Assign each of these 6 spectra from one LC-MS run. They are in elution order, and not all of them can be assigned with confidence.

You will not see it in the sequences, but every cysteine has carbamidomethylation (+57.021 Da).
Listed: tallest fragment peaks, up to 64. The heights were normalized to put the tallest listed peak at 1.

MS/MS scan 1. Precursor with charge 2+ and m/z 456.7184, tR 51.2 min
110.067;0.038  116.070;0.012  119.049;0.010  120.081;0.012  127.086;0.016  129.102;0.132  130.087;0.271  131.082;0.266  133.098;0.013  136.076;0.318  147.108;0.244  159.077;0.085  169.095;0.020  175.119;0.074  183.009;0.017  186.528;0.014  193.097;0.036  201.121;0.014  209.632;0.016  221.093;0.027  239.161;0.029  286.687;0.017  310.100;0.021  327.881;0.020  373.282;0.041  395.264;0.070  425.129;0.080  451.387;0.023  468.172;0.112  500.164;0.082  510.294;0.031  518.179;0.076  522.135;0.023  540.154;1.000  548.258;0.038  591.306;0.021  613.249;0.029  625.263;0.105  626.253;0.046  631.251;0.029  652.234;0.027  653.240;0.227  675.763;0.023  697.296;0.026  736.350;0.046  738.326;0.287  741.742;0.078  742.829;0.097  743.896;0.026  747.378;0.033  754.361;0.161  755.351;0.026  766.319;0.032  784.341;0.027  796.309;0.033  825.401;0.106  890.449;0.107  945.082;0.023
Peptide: SAEDDLIK, carrying a sodium ion in place of a proton (+21.982 Da) at an undetermined site [probable]
Observed mass: 911.422 Da
Fragment assignments: 129.102 -> y1-H2O+; 130.087 -> y1-NH3+; 131.082 -> a2+; 159.077 -> b2+; 310.100 -> b3+; 373.282 -> y3+; 425.129 -> b4+; 540.154 -> b5+; 653.240 -> b6+; 736.350 -> y6-H2O+; 738.326 -> a7+; 754.361 -> y6+; 766.319 -> b7+; 825.401 -> y7+

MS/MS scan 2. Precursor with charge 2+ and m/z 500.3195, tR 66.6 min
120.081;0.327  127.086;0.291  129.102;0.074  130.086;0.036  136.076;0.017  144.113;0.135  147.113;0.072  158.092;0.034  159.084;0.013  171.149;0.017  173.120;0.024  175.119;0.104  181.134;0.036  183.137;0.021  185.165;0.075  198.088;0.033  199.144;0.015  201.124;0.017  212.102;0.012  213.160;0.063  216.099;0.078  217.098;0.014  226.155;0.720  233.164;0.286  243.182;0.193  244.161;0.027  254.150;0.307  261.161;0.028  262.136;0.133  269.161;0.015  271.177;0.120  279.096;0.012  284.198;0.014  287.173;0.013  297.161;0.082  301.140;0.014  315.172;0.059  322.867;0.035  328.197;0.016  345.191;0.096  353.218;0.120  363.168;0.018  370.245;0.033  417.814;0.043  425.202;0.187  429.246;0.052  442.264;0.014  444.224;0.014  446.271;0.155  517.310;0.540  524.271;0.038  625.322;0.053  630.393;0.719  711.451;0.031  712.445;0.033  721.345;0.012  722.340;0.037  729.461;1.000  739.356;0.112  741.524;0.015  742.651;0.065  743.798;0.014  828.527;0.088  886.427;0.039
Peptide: (carb)-KVVLATGLR [favoured] or K(carb)VVLATGLR [outside chance]
The peaks do not settle the modification site.
Observed mass: 998.624 Da
Fragment assignments for the leading candidate: 144.113 -> a1+; 158.092 -> y1-NH3+; 171.149 -> VV-CO internal; 175.119 -> y1+; 185.165 -> VL-CO internal; 199.144 -> VV internal; 213.160 -> VL internal; 233.164 -> b4-H2O++; 243.182 -> a2+; 254.150 -> b2-NH3+; 271.177 -> b2+; 284.198 -> VLA internal; 328.197 -> y3-NH3+; 353.218 -> b3-NH3+; 370.245 -> b3+; 429.246 -> y4-NH3+; 446.271 -> y4+; 517.310 -> y5+; 630.393 -> y6+; 711.451 -> y7-H2O+; 729.461 -> y7+; 828.527 -> y8+

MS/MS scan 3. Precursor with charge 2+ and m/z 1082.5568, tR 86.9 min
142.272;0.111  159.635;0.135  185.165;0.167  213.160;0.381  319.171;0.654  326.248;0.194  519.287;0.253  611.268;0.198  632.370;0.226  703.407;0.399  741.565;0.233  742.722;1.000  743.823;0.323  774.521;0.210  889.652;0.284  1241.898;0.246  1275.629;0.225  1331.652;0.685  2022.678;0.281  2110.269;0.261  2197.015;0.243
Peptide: VLLYTNQGPSGNTDALTVSGR via the M+1 peak [probable]
Elemental formula: C92H151N27O33
Share of listed intensity explained: 41%
Bond coverage: 6 of 20
Observed mass: 2163.099 Da (M+1 peak)
Residues whose order the peaks leave open: V1-L2, L3-Q7, G8-D14, T17-V18, S19-R21
Fragment assignments: 185.165 -> a2+; 213.160 -> b2+; 319.171 -> y3+; 519.287 -> y5+; 632.370 -> y6+; 703.407 -> y7+; 1331.652 -> y14+

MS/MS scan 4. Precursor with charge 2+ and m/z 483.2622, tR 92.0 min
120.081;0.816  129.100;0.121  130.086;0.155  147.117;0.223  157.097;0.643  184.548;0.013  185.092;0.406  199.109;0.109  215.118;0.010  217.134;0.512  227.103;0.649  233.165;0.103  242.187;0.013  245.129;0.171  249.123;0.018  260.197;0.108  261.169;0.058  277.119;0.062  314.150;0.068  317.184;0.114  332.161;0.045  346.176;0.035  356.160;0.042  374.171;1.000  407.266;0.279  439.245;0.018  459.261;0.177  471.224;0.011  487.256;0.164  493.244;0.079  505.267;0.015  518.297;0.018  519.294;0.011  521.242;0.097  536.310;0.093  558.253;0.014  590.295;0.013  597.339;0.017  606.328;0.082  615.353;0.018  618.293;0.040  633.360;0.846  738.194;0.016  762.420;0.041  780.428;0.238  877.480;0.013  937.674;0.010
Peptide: SPFPEFIK via the M+1 peak [secure]
Elemental formula: C48H69N9O12
Share of listed intensity explained: 87%
Bond coverage: 6 of 7
Observed mass: 964.510 Da (M+1 peak)
Residues whose order the peaks leave open: I7-K8
Fragment assignments: 120.081 -> F immonium; 130.086 -> y1-NH3+; 157.097 -> a2+; 185.092 -> b2+; 199.109 -> PE-CO internal; 217.134 -> PF-CO internal; 227.103 -> PE internal; 242.187 -> y2-H2O+; 245.129 -> PF internal; 249.123 -> EF-CO internal; 260.197 -> y2+; 277.119 -> EF internal; 314.150 -> b3-H2O+; 317.184 -> y5++; 332.161 -> b3+; 356.160 -> FPE-H2O internal; 374.171 -> FPE internal; 407.266 -> y3+; 439.245 -> y7++; 471.224 -> PFPE internal; 487.256 -> PEFI internal; 518.297 -> y4-H2O+; 521.242 -> FPEF internal; 536.310 -> y4+; 558.253 -> b5+; 615.353 -> y5-H2O+; 618.293 -> PFPEF internal; 633.360 -> y5+; 762.420 -> y6-H2O+; 780.428 -> y6+; 877.480 -> y7+

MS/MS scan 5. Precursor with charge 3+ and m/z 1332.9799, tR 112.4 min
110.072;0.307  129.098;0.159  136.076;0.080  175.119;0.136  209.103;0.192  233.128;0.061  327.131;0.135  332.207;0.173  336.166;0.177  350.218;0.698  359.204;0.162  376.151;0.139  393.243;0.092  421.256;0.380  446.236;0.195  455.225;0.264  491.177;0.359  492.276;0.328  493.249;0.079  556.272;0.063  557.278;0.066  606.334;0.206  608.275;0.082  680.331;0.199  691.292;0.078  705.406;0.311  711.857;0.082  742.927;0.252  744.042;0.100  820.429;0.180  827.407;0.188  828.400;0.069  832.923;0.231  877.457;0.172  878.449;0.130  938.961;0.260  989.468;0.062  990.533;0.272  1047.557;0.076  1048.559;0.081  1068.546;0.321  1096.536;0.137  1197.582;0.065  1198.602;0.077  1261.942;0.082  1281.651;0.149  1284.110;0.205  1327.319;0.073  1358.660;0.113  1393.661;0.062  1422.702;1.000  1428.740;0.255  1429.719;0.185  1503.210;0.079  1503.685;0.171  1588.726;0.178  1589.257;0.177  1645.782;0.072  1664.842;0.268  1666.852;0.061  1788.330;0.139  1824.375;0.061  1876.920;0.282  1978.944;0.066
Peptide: LVHAANVDGIGYAFPYDDVTPDGGKPQEGAIFSFSPSR via the M+2 peak [secure]
Elemental formula: C181H264N46O57
Share of listed intensity explained: 73%
Bond coverage: 21 of 37
Observed mass: 3995.918 Da (M+2 peak)
Residues whose order the peaks leave open: L1-H3, A5-N6, Y12-A13, P15-D17, D18-T20, P21-D22, G23-K25, P26-Q27, G29-I31, S33-F34, P36-S37
Fragment assignments: 110.072 -> H immonium; 136.076 -> Y immonium; 175.119 -> y1+; 209.103 -> HA internal; 327.131 -> PDGG internal; 332.207 -> b3-H2O+; 350.218 -> b3+; 359.204 -> y3+; 376.151 -> PYD internal; 421.256 -> b4+; 446.236 -> y4+; 455.225 -> PDGGK internal; 491.177 -> PYDD internal; 606.334 -> b6+; 680.331 -> y6+; 691.292 -> PYDDVT internal; 705.406 -> b7+; 711.857 -> y13++; 820.429 -> b8+; 827.407 -> y7+; 832.923 -> y16++; 877.457 -> b9+; 938.961 -> y18++; 990.533 -> b10+; 1047.557 -> b11+; 1048.559 -> b11+ iso1; 1068.546 -> y10+; 1096.536 -> y21++; 1197.582 -> y11+; 1281.651 -> b13+; 1284.110 -> y24++; 1422.702 -> y13+; 1428.740 -> b14+; 1503.210 -> y28++; 1645.782 -> y31++; 1664.842 -> y16+; 1876.920 -> y18+

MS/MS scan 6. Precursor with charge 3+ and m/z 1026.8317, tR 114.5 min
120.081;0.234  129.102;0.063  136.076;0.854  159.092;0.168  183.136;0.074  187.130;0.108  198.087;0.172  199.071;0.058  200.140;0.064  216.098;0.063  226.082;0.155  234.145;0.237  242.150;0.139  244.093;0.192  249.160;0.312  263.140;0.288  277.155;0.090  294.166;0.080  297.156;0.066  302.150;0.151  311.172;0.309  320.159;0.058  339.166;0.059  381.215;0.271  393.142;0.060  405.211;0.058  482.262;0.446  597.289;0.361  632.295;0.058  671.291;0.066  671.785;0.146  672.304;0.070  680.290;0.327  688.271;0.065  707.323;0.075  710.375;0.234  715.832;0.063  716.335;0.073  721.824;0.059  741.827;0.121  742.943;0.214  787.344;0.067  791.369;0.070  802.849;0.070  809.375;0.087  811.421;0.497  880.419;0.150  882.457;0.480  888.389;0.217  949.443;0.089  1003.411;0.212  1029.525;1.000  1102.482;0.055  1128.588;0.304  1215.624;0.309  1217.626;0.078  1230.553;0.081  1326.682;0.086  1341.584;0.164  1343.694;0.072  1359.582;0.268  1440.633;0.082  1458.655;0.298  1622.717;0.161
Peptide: ENIDSLHASYNDVYLQSVFATIDTFSK via the M+1 peak [secure]
Elemental formula: C138H205N33O47
Share of listed intensity explained: 76%
Bond coverage: 16 of 26
Observed mass: 3077.473 Da (M+1 peak)
Residues whose order the peaks leave open: E1-N2, I3-H7, S9-D12, Y14-L15, S26-K27
Fragment assignments: 120.081 -> F immonium; 129.102 -> y1-H2O+; 136.076 -> Y immonium; 216.098 -> a2+; 226.082 -> b2-H2O+; 234.145 -> y2+; 242.150 -> LQ internal; 244.093 -> b2+; 249.160 -> YL-CO internal; 263.140 -> VY internal; 277.155 -> YL internal; 302.150 -> FAT-H2O internal; 320.159 -> FAT internal; 339.166 -> b3-H2O+; 381.215 -> y3+; 393.142 -> YND internal; 405.211 -> YLQ internal; 482.262 -> y4+; 597.289 -> y5+; 671.291 -> b12-H2O++; 671.785 -> b12-NH3++; 680.290 -> b12++; 710.375 -> y6+; 791.369 -> b7-H2O+; 802.849 -> b14-NH3++; 809.375 -> b7+; 811.421 -> y7+; 880.419 -> b8+; 882.457 -> y8+; 949.443 -> b9-H2O+; 1029.525 -> y9+; 1128.588 -> y10+; 1215.624 -> y11+; 1341.584 -> b12-H2O+; 1343.694 -> y12+; 1359.582 -> b12+; 1440.633 -> b13-H2O+; 1458.655 -> b13+

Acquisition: The specimen is from Cercospora armoraciae. This study characterises the proteins in droplet exudate produced by the horseradish leaf spot pathogen Cercospora armoraciae grown on potato dextrose agar, to explore the exudate's possible role in virulence. A single pooled exudate sample was analysed by shotgun proteomics, with no comparison groups. The sample: material: hyphal exudate droplets; medium: potato dextrose agar; time: 20 days growth. Peptides were generated by digestion with trypsin. Spectra were acquired on Orbitrap Fusion Lumos.